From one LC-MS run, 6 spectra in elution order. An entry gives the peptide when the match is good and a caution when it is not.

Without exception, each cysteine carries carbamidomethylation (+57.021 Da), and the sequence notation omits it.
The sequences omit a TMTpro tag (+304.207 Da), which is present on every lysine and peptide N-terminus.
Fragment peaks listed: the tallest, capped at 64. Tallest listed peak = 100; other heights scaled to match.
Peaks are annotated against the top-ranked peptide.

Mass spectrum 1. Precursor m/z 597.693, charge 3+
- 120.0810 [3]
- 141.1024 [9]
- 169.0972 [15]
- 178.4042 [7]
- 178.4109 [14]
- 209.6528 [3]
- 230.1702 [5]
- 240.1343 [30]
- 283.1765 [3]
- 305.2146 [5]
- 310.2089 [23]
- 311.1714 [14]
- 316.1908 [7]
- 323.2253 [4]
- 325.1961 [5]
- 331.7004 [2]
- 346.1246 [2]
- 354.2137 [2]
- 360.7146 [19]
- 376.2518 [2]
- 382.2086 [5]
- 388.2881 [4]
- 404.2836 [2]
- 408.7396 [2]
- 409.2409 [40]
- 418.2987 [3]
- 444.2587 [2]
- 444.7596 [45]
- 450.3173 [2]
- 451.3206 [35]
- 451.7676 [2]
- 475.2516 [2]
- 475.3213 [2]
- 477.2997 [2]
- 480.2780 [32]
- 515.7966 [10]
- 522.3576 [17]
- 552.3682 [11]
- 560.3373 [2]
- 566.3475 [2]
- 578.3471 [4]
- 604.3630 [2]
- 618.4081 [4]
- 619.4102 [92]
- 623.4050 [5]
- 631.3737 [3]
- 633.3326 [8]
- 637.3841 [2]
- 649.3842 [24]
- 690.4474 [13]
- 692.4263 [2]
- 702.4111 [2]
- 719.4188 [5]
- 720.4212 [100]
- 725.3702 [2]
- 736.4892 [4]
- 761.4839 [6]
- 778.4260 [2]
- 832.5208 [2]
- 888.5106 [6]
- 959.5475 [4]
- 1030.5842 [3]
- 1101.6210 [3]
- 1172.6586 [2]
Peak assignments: 451.3206 (y1 +K), 522.3576 (y2 +A), 619.4102 (y3 +P), 310.2089 (y3²⁺), 690.4474 (y4 +A), 761.4839 (y5 +A), 832.5208 (y6 +A), 376.2518 (b1 +A), 477.2997 (b2 +T), 578.3471 (b3 +T), 649.3842 (b4 +A), 720.4212 (b5 +A), 888.5106 (b7 +PA), 959.5475 (b8 +A), 1030.5842 (b9 +A), 1101.6210 (b10 +A), 1172.6586 (b11 +A), 560.3373 (b3-H2O), 631.3737 (b4-H2O), 702.4111 (b5-H2O), 692.4263 (a5), 141.1024 (int. AP-CO), 169.0972 (int. AP), 240.1343 (int. AAP), 311.1714 (int. AAPA), 382.2086 (int. PAAAA), 305.2146 (cleaved tag)
Suggested sequence: ATTAAPAAAAAPAK
Estimated probability: 99%
Calculated mass: 1790.0547 Da; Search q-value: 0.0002

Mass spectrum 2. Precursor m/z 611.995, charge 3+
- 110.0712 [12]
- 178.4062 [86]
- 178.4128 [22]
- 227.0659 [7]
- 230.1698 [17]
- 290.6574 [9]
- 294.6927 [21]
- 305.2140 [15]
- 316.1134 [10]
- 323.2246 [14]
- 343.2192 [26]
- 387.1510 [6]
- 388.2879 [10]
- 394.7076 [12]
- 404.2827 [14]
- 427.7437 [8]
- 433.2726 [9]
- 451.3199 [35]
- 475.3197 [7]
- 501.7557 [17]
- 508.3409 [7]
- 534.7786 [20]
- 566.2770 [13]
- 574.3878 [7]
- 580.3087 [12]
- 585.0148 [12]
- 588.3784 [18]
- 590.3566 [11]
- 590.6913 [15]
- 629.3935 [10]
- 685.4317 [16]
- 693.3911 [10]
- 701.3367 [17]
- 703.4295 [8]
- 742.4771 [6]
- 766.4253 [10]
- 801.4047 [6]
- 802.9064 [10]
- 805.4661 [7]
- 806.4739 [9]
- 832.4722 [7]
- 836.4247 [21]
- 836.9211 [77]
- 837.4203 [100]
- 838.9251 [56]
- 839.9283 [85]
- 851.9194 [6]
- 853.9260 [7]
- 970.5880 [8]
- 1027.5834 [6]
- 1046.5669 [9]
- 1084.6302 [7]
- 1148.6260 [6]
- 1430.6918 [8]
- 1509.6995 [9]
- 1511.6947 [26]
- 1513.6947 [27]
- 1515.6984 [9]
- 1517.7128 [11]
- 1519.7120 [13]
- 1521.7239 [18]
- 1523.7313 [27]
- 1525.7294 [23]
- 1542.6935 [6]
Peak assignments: 451.3199 (y1 +K), 508.3409 (y2 +G), 766.4253 (y4 +EE), 501.7557 (y6²⁺ +VD[Cation:Na]), 566.2770 (y7²⁺ +E), 1430.6918 (y10 +AVE), 404.2827 (b1 +V), 475.3197 (b2 +A), 574.3878 (b3 +V), 703.4295 (b4 +E), 832.4722 (b5 +E), 305.2140 (cleaved tag)
Suggested sequence: VAVEEVDEEGK plus a sodium ion in place of a proton (+21.982 Da), site not determined
Estimated probability: 40%

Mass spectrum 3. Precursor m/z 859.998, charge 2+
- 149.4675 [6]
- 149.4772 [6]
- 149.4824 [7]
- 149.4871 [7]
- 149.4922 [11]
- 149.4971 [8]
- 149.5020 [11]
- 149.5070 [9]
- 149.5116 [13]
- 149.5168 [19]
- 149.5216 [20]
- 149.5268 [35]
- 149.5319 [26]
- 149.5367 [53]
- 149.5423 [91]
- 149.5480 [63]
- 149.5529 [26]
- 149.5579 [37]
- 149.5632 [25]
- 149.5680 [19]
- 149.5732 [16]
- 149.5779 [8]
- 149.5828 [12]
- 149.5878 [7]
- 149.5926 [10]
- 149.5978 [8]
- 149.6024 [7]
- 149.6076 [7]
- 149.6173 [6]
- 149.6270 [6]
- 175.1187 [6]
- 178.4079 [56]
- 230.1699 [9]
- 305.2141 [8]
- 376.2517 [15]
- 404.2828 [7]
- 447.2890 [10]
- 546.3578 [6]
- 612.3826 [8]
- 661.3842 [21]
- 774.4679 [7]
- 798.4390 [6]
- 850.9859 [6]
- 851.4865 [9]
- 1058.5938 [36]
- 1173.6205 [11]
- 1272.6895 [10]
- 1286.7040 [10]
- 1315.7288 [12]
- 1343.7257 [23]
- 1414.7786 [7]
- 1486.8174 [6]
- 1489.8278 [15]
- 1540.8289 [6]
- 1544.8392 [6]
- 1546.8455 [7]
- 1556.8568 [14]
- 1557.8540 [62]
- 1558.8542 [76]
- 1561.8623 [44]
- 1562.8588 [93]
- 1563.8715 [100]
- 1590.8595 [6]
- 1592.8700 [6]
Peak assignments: 175.1187 (y1 +R), 1058.5938 (y10), 1173.6205 (y11 +D), 1272.6895 (y12 +V), 1343.7257 (y13 +A), 376.2517 (b1 +A), 447.2890 (b2 +A), 546.3578 (b3 +V), 661.3842 (b4 +D), 850.9859 (p-H2O²⁺), 305.2141 (cleaved tag), 851.4865 (p-H2O²⁺ iso1)
Suggested sequence: AAVDATVNQVLASR
Estimated probability: 45%

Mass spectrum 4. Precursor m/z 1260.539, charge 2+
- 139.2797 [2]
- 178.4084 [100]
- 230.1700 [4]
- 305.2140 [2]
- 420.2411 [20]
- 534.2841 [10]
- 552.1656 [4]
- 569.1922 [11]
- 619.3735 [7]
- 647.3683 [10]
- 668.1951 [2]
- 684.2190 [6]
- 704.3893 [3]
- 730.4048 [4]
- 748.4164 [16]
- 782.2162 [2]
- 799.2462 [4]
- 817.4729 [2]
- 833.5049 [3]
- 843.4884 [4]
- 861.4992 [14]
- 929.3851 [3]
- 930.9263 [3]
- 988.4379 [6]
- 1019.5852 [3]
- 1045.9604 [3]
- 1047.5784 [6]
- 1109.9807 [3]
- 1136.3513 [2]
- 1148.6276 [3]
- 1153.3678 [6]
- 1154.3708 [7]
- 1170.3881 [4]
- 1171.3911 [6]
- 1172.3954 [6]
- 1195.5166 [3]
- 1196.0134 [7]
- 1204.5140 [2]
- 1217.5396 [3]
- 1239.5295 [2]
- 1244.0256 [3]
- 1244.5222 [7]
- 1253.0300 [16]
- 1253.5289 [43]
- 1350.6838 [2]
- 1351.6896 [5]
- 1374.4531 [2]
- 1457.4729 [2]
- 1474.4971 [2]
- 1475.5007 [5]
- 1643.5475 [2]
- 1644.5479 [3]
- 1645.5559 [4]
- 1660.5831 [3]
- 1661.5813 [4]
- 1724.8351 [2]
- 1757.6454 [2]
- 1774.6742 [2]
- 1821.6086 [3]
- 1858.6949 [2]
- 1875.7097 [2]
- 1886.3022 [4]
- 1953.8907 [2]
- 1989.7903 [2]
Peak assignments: 569.1922 (y6), 684.2190 (y7 +D), 799.2462 (y8 +D), 1170.3881 (y11 +QQD), 420.2411 (b1 +D), 534.2841 (b2 +N), 647.3683 (b3 +L), 748.4164 (b4 +T), 861.4992 (b5 +L), 1047.5784 (b6 +W), 1148.6276 (b7 +T), 1350.6838 (b9 +SD), 552.1656 (y6-NH3), 782.2162 (y8-NH3), 1153.3678 (y11-NH3), 730.4048 (b4-H2O), 843.4884 (b5-H2O), 619.3735 (a3), 833.5049 (a5), 1019.5852 (a6), 305.2140 (cleaved tag), 1154.3708 (y11-NH3 iso1), 1171.3911 (y11 iso1), 1172.3954 (y11 iso2)
Suggested sequence: DNLTLWTSDQQDDDGGEGNN, carrying a sodium ion in place of a proton (+21.982 Da) at an undetermined site
Estimated probability: 90%

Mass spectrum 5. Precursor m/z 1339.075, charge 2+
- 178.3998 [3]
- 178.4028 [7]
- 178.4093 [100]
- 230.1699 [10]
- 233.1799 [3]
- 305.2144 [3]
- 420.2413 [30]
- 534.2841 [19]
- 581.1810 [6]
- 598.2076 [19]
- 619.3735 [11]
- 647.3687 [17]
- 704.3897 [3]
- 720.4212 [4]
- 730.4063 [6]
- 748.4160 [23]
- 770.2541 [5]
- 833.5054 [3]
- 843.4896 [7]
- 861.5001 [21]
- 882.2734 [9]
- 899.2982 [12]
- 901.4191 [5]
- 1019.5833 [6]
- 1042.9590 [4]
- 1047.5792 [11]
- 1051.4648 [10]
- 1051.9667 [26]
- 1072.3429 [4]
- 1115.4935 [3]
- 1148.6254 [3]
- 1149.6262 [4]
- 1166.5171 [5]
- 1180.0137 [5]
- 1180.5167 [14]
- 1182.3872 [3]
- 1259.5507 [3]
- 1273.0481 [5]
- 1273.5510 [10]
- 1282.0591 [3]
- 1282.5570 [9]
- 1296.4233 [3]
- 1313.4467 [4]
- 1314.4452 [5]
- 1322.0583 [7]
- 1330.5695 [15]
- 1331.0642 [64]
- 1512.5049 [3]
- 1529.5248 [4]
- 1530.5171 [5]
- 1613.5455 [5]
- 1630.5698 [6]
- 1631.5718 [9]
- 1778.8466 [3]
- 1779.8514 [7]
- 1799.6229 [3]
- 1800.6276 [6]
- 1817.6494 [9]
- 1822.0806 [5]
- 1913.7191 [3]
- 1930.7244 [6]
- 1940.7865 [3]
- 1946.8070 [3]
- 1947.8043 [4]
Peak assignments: 598.2076 (y6), 770.2541 (y8 +GD), 899.2982 (y9 +E), 1313.4467 (y13), 1529.5248 (y15 +SE), 1630.5698 (y16 +T), 420.2413 (b1 +D), 534.2841 (b2 +N), 647.3687 (b3 +L), 748.4160 (b4 +T), 861.5001 (b5 +L), 1047.5792 (b6 +W), 1148.6254 (b7 +T), 1778.8466 (b13), 581.1810 (y6-NH3), 882.2734 (y9-NH3), 1182.3872 (y12-NH3), 1296.4233 (y13-NH3), 1512.5049 (y15-NH3), 1613.5455 (y16-NH3), 1799.6229 (y17-NH3), 730.4063 (b4-H2O), 843.4896 (b5-H2O), 619.3735 (a3), 720.4212 (a4), 833.5054 (a5), 1019.5833 (a6), 1330.5695 (p-NH3²⁺), 305.2144 (cleaved tag), 1149.6262 (b7 iso1), 1314.4452 (y13 iso1), 1530.5171 (y15 iso1), 1631.5718 (y16 iso1)
Suggested sequence: DNLTLWTSENQGDEGDAGEGEN with a sodium ion in place of a proton (+21.982 Da) (unlocalised)
Estimated probability: 90%

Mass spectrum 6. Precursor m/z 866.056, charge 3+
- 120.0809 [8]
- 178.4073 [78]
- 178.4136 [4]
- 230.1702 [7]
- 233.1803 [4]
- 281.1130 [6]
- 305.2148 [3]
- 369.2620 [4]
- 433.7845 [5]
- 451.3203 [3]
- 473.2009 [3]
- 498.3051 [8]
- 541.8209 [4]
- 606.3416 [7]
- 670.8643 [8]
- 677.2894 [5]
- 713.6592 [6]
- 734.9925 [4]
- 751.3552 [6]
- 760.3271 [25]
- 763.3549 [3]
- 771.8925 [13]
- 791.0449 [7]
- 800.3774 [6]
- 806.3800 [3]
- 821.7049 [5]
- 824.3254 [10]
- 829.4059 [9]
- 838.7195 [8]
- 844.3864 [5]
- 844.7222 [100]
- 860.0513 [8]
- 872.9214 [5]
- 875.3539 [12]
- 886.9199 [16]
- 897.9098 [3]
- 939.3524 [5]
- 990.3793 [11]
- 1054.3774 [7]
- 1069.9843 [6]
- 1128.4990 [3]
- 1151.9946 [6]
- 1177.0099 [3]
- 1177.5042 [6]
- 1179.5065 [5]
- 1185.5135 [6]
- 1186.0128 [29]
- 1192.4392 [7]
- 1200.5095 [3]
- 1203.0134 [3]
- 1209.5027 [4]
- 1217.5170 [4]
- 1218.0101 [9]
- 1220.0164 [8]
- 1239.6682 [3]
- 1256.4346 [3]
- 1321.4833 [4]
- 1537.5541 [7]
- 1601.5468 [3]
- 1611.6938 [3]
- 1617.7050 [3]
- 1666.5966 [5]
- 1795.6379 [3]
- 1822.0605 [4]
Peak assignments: 473.2009 (y4), 677.2894 (y6 +GF), 824.3254 (y7 +M[Oxidation]), 939.3524 (y8 +D), 1054.3774 (y9 +D), 1256.4346 (y11 +SD), 1601.5468 (y14 +SEE), 369.2620 (b1²⁺ +K), 433.7845 (b2²⁺ +E), 498.3051 (b3²⁺ +E), 541.8209 (b4²⁺ +S), 606.3416 (b5²⁺ +E), 670.8643 (b6²⁺ +E), 771.8925 (b8²⁺ +SD), 829.4059 (b9²⁺ +D), 886.9199 (b10²⁺ +D), 760.3271 (y7-CH4SO), 875.3539 (y8-CH4SO), 990.3793 (y9-CH4SO), 1192.4392 (y11-CH4SO), 1321.4833 (y12-CH4SO), 1537.5541 (y14-CH4SO), 1666.5966 (y15-CH4SO), 1795.6379 (y16-CH4SO), 844.7222 (p-CH4SO³⁺), 860.0513 (p-H2O³⁺), 120.0809 (immonium F), 305.2148 (cleaved tag)
Suggested sequence: KEESEESDDDM[Oxidation]GFGLFD with a sodium ion in place of a proton (+21.982 Da); the site is not settled
Estimated probability: 90%

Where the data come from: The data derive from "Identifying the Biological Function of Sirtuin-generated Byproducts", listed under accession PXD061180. Source organism: Homo sapiens. Conditions of this sample: strain: HCT116; material: cell lysate; extract: soluble fraction after 48-58 °C heat gradient; multiplexed treatments: water control, O-acetyl-ADP-ribose, ADP-ribose, nicotinamide, NAD, AMP (1 mM each). The digestion used trypsin. Data were collected with HCD fragmentation on Orbitrap Fusion Lumos.